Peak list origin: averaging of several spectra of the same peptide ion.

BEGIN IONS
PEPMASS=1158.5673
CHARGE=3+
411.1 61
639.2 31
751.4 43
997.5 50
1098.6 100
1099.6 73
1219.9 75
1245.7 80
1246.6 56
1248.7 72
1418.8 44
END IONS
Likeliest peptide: DHASVQINIGHLDAN[Deamidated]GLYDGHFTTFALSGFVR
Reliability: likely
Also possible: DHASVQ[Deamidated]INIGHLDANGLYDGHFTTFALSGFVR (long shot); DHASVQIN[Deamidated]IGHLDANGLYDGHFTTFALSGFVR (long shot)
Localization is not certain.
From protein: Small ribosomal subunit protein eS21 (RPS21, Q41852)
Location: 28-59
Protein's organism: Zea mays
Annotated peaks (first sequence):
b4: 411.1
b7: 751.4
y9: 997.5
y10: 1098.6
y10 13C: 1099.6
y22++: 1219.9
y11: 1245.7
y11 13C: 1246.6
y23++: 1248.7
y26++: 1418.8

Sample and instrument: Sample origin: Zea mays. Method used for fragmentation: HCD. The fragment scans are low resolution (about ±0.5 m/z).